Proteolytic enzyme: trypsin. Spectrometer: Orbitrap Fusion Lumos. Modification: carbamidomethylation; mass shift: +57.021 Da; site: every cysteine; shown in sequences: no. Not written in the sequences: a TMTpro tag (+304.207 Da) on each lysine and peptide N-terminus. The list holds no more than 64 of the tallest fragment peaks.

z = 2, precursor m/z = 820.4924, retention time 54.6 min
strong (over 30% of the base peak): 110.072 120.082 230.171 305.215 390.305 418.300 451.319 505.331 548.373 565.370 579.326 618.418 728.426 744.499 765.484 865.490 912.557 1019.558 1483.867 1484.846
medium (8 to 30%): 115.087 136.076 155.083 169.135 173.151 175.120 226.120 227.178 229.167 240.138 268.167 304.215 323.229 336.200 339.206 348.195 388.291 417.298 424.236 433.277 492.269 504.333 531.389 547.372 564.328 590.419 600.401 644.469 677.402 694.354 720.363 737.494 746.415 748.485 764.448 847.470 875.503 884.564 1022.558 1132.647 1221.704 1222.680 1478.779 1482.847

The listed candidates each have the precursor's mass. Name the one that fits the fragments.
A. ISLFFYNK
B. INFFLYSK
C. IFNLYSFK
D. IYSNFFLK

Answer: A
Series b and y, matched ions: 11 for A, 3 for B, 4 for C and 3 for D.

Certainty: confident
Ion assignments: b1 at 418.30 | tag ion at 305.22 | b4 at 765.48 | b2 at 505.33 | b3 at 618.42 | y1 at 451.32 | a1 at 390.31 | b5 at 912.56 | y2 at 565.37 | immonium F at 120.08 | y3 at 728.43 | y4 at 875.50 | a4 at 737.49 | a3 at 590.42 | a5 at 884.56 | y7 at 1222.68 | y5 at 1022.56 | internal SLF at 348.20 | immonium Y at 136.08 | b3-18 at 600.40